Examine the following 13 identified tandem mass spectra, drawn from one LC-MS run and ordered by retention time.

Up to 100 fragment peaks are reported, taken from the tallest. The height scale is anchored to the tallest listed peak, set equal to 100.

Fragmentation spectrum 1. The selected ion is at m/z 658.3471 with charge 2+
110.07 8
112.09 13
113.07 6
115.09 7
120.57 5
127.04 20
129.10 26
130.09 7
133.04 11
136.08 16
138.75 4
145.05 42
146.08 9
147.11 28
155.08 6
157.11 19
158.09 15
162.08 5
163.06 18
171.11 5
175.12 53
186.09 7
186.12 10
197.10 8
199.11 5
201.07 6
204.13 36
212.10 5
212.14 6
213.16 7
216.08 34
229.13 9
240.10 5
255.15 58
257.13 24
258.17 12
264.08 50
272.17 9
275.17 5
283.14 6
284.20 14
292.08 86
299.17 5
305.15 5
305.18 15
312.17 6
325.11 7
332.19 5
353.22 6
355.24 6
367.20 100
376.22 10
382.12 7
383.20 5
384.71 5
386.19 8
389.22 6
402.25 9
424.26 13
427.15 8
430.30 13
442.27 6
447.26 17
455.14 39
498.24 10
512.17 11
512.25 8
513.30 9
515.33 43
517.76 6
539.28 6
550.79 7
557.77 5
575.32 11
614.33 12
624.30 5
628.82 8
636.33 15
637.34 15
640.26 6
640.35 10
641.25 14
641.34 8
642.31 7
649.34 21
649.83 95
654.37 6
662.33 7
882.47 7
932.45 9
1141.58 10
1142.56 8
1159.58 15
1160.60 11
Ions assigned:
mz,ion
112.09,Imm-R-NH3
157.11,y1-H2O
158.09,y1-NH3
175.12,y1
197.10,b2-NH3
229.13,y2-NH3
384.71,b9++
637.34,b7-NH3
649.34,parent-H2O++
649.83,parent-NH3++
654.37,b7
662.33,y8
882.47,b11
932.45,y11
1141.58,b14
1142.56,y14-NH3
1159.58,y14
Ranking:
* RGVAAAQGGGGSTAR | 0.90

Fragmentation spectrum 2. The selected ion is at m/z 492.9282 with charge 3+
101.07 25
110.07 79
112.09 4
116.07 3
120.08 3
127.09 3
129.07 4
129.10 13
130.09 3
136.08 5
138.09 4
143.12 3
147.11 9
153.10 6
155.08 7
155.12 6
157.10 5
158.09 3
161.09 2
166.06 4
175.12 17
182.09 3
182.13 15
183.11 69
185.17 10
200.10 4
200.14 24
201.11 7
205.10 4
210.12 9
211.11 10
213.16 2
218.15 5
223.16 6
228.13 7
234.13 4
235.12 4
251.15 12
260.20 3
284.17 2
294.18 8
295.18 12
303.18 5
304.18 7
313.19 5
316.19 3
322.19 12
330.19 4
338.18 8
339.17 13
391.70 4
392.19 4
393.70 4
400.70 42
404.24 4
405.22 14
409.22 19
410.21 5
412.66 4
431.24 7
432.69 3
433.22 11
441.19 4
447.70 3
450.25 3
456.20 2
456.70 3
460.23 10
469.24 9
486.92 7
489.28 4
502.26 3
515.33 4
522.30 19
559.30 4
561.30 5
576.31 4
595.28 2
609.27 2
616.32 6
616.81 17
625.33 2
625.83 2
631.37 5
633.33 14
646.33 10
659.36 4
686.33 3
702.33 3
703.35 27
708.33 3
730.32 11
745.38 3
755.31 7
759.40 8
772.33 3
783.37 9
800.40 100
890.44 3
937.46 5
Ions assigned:
mz,ion
101.07,a1
110.07,Imm-H
112.09,Imm-R-NH3
127.09,PG-CO internal
155.08,PG internal
158.09,y1-NH3
175.12,y1
200.10,QA internal
200.14,a2
210.12,b2-H2O
211.11,b2-NH3
223.16,LH-CO internal
228.13,b2
251.15,LH internal
303.18,y2
313.19,QAL internal
322.19,ALH internal
330.19,b6-H2O++
338.18,b3-H2O
339.17,b3-NH3
391.70,y7-H2O++
392.19,y7-NH3++
400.70,y7++
405.22,LHPG internal
409.22,b4-H2O
431.24,y3
450.25,QALH internal
460.23,y8-H2O++
469.24,y8++
486.92,parent-H2O+++
522.30,b5-H2O
559.30,y4
561.30,y10++
616.32,y11-H2O++
616.81,y11-NH3++
625.33,y11++
625.83,y11++ M+1
646.33,y5
659.36,b6-H2O
686.33,y6-NH3
703.35,y6
783.37,y7-NH3
800.40,y7
937.46,y8
Ranking:
* QVQALHPGSQQQR | 0.99

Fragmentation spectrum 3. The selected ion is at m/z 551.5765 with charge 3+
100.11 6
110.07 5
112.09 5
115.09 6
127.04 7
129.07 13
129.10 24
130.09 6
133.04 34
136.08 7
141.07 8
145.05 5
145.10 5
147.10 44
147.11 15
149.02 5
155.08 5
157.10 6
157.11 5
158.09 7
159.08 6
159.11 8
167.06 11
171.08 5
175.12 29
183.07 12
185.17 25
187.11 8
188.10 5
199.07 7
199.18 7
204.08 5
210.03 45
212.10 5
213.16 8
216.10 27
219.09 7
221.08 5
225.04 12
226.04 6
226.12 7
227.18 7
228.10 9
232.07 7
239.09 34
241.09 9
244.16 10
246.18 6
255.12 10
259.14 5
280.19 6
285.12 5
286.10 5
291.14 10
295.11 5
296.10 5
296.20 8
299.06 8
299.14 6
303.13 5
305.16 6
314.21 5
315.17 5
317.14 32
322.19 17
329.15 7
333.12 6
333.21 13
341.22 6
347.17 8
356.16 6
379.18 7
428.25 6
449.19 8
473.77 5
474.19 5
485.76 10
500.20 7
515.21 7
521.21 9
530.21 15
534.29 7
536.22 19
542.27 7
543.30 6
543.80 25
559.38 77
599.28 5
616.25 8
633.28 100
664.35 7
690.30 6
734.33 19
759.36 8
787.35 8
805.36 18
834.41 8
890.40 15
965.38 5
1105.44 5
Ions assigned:
mz,ion
112.09,Imm-R-NH3
133.04,Imm-C(cam)
157.11,y1-H2O
158.09,y1-NH3
175.12,y1
188.10,a2
199.07,b2-NH3
216.10,b2
285.12,b3-H2O
286.10,b3-NH3
299.14,PSN internal
303.13,b3
315.17,SAGV internal
317.14,y5++
333.12,C[+57.0215]AT internal
356.16,b4-H2O
449.19,y3
474.19,y8-H2O++
536.22,y4
599.28,b7-H2O
616.25,y5-NH3
633.28,y5
734.33,y6
787.35,y7-H2O
805.36,y7
Ranking:
* TNSAGVSAC[+57.0215]ATPSNC[+57.0215]R | 0.99

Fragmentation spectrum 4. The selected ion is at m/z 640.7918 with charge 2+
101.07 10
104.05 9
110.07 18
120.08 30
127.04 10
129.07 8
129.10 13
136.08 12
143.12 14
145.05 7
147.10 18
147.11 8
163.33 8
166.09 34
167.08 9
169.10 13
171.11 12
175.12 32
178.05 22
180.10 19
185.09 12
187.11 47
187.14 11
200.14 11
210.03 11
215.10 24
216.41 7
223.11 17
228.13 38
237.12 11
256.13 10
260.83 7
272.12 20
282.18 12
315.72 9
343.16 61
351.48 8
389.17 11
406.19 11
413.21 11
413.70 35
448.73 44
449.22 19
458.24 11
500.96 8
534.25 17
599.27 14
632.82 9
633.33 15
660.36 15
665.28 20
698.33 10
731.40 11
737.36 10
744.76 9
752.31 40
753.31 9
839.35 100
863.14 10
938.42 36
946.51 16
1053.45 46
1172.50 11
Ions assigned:
mz,ion
101.07,a2
104.05,Imm-M
129.07,b2
175.12,y1
200.14,a3
228.13,b3
272.12,GVD internal
343.16,b4
389.17,DVSS internal
406.19,y3
534.25,y4
665.28,y5
752.31,y6
839.35,y7
938.42,y8
1053.45,y9
Ranking:
* AGVDVSSMQAC[+57.0215]R | 0.99

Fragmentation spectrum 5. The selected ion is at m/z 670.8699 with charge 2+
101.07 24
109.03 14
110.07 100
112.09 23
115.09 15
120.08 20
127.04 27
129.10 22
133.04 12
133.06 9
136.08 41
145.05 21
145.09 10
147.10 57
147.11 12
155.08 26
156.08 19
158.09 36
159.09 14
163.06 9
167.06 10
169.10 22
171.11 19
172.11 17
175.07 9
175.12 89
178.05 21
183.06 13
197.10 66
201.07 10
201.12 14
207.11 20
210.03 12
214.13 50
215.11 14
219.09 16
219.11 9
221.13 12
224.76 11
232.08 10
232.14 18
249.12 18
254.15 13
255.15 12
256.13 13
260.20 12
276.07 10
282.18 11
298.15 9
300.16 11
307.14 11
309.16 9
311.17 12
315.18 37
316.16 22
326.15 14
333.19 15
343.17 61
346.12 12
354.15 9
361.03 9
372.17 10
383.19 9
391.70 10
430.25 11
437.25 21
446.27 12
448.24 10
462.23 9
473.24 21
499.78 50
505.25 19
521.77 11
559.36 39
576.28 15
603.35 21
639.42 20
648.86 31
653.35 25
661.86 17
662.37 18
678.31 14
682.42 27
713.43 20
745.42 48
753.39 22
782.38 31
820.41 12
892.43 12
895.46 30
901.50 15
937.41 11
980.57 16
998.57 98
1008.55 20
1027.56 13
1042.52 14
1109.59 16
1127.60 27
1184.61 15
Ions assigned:
mz,ion
112.09,Imm-R-NH3
155.08,PG internal
158.09,y1-NH3
175.12,y1
197.10,b2-NH3
214.13,b2
215.11,y2-NH3
232.14,y2
254.15,PGV internal
300.16,GEL internal
311.17,PGVG internal
315.18,a3
316.16,y3-NH3
326.15,b3-NH3
333.19,y3
343.17,b3
383.19,EPGV internal
391.70,b8++
446.27,y4
448.24,b9++
499.78,y10++
559.36,y5
653.35,b7
661.86,parent-H2O++
662.37,parent-H2O++ M+1
745.42,y7
782.38,b8
895.46,b9
901.50,y9
980.57,y10-H2O
998.57,y10
1008.55,b10
1109.59,b11
1127.60,y11
Ranking:
* GREPGVGELLTGR | 0.99

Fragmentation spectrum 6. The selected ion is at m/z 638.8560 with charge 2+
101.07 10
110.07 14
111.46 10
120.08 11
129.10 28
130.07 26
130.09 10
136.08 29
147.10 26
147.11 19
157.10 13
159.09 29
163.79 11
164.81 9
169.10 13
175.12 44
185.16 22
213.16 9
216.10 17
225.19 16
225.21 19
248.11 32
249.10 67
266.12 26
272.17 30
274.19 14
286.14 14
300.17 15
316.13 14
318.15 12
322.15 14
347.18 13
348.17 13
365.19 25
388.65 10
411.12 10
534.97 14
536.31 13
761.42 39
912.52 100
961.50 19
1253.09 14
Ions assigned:
mz,ion
101.07,a1
110.07,Imm-H
175.12,y1
248.11,b2-H2O
249.10,b2-NH3
266.12,b2
274.19,y2
348.17,b3-NH3
365.19,b3
912.52,y8
Ranking:
* QHVPGLLEEVR | 0.90

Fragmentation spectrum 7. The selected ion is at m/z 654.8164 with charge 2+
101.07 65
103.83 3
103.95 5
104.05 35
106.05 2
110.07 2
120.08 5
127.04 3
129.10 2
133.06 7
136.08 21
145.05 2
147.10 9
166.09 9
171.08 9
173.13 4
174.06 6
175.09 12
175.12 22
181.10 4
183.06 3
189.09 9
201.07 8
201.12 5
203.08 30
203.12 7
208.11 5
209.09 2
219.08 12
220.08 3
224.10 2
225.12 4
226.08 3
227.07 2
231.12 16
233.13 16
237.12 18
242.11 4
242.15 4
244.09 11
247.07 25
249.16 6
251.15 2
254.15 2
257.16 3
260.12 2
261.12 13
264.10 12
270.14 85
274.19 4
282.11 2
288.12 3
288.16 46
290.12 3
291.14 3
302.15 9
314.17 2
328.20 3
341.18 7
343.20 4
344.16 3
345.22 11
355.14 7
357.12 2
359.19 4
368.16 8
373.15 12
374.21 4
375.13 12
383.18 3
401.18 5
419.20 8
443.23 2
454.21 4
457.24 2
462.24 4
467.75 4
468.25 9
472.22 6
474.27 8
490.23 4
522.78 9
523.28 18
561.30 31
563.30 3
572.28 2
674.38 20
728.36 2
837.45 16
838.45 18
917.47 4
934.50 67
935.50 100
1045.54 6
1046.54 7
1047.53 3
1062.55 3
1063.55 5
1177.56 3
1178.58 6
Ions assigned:
mz,ion
101.07,Imm-Q
104.05,Imm-M
136.08,Imm-Y
175.12,y1
219.08,a2
247.07,b2
257.16,y2-NH3
274.19,y2
328.20,y3-NH3
345.22,y3
357.12,b3-H2O
374.21,PYL internal
375.13,b3
457.24,y4-NH3
467.75,y8++
474.27,y4
522.78,y9-H2O++
561.30,y5
674.38,y6
837.45,y7
917.47,y8-NH3
934.50,y8
1045.54,y9-NH3
1046.54,y9-NH3 M+1
1062.55,y9
Ranking:
* MDQPYLSEAVR | 0.99

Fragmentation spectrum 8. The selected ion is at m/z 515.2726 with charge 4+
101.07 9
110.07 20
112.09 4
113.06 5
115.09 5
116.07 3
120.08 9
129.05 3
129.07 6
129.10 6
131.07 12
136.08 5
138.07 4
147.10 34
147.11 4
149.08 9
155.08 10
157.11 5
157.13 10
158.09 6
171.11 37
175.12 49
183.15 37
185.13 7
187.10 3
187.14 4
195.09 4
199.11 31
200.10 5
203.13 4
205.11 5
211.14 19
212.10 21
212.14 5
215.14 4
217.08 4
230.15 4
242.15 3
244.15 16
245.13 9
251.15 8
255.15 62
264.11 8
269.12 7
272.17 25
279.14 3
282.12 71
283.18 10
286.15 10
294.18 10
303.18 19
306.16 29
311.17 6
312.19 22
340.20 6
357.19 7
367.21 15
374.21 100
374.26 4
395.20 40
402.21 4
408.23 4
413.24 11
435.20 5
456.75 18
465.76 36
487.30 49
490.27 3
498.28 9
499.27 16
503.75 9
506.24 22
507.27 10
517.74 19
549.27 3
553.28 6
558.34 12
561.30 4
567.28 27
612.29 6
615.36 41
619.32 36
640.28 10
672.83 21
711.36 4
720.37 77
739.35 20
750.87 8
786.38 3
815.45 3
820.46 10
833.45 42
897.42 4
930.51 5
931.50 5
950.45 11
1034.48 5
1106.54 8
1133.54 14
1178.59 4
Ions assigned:
mz,ion
101.07,Imm-Q
110.07,Imm-H
112.09,Imm-R-NH3
136.08,Imm-Y
157.11,y1-H2O
158.09,y1-NH3
175.12,y1
212.10,PGG internal
242.15,GAI internal
244.15,y4++
264.11,b3-H2O
282.12,b3
286.15,y2-NH3
303.18,y2
311.17,VPGG internal
357.19,y3-NH3
367.21,a4
374.21,y3
395.20,b4
487.30,y4
517.74,b10++
549.27,b6
558.34,y5
567.28,b11++
615.36,y6
640.28,PGYQGH internal
672.83,b14++
750.87,b16++
786.38,b17++
897.42,b9
1034.48,b10
1133.54,b11
Ranking:
* SGHLPGYQGHVPGGVGAIAQR | 0.99

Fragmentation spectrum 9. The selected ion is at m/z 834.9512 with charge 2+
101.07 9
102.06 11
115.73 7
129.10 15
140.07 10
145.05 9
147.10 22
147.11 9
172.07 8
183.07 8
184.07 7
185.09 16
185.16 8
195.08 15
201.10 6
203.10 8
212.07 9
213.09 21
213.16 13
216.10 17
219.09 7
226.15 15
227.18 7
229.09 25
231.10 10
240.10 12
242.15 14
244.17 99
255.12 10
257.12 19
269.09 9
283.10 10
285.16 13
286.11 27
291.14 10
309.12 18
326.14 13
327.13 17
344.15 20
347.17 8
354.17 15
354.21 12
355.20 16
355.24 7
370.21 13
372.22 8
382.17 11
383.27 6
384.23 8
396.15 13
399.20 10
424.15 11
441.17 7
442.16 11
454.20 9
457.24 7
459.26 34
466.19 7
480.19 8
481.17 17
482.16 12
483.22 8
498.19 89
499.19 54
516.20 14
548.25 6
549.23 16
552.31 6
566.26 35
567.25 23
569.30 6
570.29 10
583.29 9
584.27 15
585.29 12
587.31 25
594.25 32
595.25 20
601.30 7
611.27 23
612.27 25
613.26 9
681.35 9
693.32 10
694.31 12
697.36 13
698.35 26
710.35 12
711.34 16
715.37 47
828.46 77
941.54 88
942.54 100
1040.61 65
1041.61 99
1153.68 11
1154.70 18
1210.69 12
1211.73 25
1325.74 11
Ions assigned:
mz,ion
101.07,Imm-Q
102.06,a1
129.10,y1-H2O
147.11,y1
172.07,NG internal
185.16,LV-CO internal
201.10,NN-CO internal
203.10,a2
213.09,b2-H2O
213.16,LV internal
216.10,TN internal
226.15,y2-H2O
227.18,II internal
229.09,NN internal
231.10,b2
242.15,IQ internal
244.17,y2
257.12,QQ internal
285.16,NGL internal
286.11,NNG internal
326.14,QQS-H2O internal
327.13,b3-H2O
344.15,QQS internal
354.21,y3-H2O
355.20,y3-NH3
370.21,IQQ internal
372.22,y3
383.27,GLVI internal
399.20,NNGL internal
441.17,b4-H2O
442.16,b4-NH3
457.24,IQQS internal
459.26,y4
498.19,b5-H2O
516.20,b5
569.30,y5-H2O
570.29,y5-NH3
587.31,y5
611.27,b6-H2O
612.27,b6-NH3
697.36,y6-H2O
698.35,y6-NH3
710.35,b7-H2O
711.34,b7-NH3
715.37,y6
828.46,y7
941.54,y8
942.54,y8 M+1
1040.61,y9
1153.68,y10
Ranking:
* ETNNGLVIIQQSQPK | 0.99

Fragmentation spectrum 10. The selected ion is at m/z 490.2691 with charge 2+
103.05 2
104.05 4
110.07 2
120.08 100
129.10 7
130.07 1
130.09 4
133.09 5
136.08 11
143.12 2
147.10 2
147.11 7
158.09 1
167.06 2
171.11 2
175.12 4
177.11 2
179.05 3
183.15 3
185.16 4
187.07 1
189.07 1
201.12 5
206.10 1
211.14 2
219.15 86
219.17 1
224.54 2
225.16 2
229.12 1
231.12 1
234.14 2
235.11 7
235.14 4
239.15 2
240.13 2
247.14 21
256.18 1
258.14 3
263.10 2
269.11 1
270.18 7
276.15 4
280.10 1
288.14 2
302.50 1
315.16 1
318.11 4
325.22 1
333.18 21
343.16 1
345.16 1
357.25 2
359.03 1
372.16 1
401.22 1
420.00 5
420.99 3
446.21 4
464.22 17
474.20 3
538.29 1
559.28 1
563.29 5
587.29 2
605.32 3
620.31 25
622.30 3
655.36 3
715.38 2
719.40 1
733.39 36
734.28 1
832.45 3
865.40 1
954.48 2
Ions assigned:
mz,ion
104.05,Imm-M
120.08,Imm-F
129.10,y1-H2O
130.09,y1-NH3
143.12,IG-CO internal
147.11,y1
171.11,IG internal
187.07,GE internal
189.07,MG internal
219.15,a2
231.12,VM internal
247.14,b2
258.14,y2-H2O
270.18,VIG internal
276.15,y2
288.14,GVM internal
315.16,y3-H2O
318.11,MGE internal
333.18,y3
345.16,GVMG internal
401.22,IGVM internal
446.21,y4-H2O
464.22,y4
563.29,y5
620.31,y6
715.38,y7-H2O
733.39,y7
Ranking:
* FVIGVMGEK | 0.99

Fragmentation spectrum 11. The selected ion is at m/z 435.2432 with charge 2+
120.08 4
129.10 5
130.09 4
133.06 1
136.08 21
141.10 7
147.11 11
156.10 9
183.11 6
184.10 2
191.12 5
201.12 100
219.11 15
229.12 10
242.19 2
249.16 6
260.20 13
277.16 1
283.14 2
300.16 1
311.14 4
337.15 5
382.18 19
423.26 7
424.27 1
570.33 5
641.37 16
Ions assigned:
mz,ion
120.08,Imm-F
129.10,y1-H2O
130.09,y1-NH3
136.08,Imm-Y
147.11,y1
191.12,AF-CO internal
201.12,a2
219.11,AF internal
229.12,b2
242.19,y2-H2O
260.20,y2
277.16,y4-NH3++
283.14,FY-CO internal
300.16,b3
311.14,FY internal
382.18,AFY internal
423.26,y3
570.33,y4
641.37,y5
Ranking:
* DIAFYIK | 0.99

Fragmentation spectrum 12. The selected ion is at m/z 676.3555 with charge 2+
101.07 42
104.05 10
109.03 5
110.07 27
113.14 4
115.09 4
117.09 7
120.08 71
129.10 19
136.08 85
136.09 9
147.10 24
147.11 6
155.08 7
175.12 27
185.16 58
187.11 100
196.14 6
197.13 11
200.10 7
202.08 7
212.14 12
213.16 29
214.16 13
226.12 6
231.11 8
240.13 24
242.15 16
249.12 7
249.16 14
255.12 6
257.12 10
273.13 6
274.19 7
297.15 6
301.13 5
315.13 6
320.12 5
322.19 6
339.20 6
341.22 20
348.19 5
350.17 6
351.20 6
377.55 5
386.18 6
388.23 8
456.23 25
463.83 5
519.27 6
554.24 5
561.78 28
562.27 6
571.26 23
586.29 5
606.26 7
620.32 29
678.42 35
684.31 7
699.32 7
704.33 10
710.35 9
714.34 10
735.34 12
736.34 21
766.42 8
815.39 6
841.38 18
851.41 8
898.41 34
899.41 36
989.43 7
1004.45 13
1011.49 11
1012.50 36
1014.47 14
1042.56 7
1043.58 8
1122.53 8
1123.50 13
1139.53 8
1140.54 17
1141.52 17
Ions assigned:
mz,ion
101.07,Imm-Q
104.05,Imm-M
136.08,Imm-Y
175.12,y1
185.16,a2
213.16,b2
274.19,y2
341.22,b3
388.23,y3
519.27,y4
620.32,y5
735.34,y6
898.41,y7
899.41,y7 M+1
1011.49,y8
1122.53,y9-NH3
1139.53,y9
Ranking:
* VIQLYDTMNVR | 0.99

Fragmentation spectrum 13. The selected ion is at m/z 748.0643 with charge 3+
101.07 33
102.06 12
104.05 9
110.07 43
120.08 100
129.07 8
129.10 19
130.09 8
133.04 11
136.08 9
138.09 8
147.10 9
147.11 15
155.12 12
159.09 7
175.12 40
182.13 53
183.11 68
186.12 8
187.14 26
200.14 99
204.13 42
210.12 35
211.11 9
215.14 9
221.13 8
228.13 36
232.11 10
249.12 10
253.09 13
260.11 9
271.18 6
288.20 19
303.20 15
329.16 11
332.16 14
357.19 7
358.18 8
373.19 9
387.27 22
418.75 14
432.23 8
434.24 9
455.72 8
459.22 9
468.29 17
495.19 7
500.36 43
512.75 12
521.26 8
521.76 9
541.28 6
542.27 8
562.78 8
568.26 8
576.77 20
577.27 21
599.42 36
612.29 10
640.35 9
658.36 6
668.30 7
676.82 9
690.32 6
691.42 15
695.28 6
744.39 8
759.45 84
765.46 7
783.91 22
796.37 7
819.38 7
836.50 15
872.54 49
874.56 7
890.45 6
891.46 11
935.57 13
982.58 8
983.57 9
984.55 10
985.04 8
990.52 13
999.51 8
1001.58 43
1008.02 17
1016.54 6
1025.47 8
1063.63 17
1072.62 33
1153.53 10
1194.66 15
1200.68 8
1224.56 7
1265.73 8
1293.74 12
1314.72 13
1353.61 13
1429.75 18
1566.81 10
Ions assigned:
mz,ion
101.07,a1
102.06,Imm-E
110.07,Imm-H
120.08,Imm-F
133.04,Imm-C(cam)
175.12,y1
200.14,a2
210.12,b2-H2O
211.11,b2-NH3
221.13,FT-CO internal
228.13,b2
232.11,C[+57.0215]V-CO internal
249.12,FT internal
253.09,HD internal
260.11,C[+57.0215]V internal
271.18,y2-NH3
288.20,y2
357.19,b3-H2O
358.18,b3-NH3
373.19,IC[+57.0215]V internal
387.27,y3
455.72,b8-H2O++
459.22,b4-NH3
495.19,HDNQ internal
500.36,y4
512.75,b9-H2O++
521.76,b9++
576.77,b10-H2O++
577.27,b10-NH3++
599.42,y5
612.29,b11-H2O++
658.36,b6-H2O
676.82,b12-H2O++
759.45,y6
783.91,y13++
872.54,y7
983.57,y8-H2O
984.55,y8-NH3
999.51,y17-NH3++
1001.58,y8
1008.02,y17++
1025.47,b9-NH3
1072.62,y9
1153.53,b10-NH3
1200.68,y10
1224.56,b11-NH3
1314.72,y11
1353.61,b12-NH3
1429.75,y12
1566.81,y13
Ranking:
* QVFTTVHDNQAEIC[+57.0215]VLVLR | 0.99

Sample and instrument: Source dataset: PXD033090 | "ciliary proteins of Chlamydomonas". The sample comes from Chlamydomonas reinhardtii. Sample conditions: strain: 21gr (CC-1690, mt+); genotype: wild type; material: cilia. Digestion enzyme: trypsin. Setup: Q Exactive HF, HCD.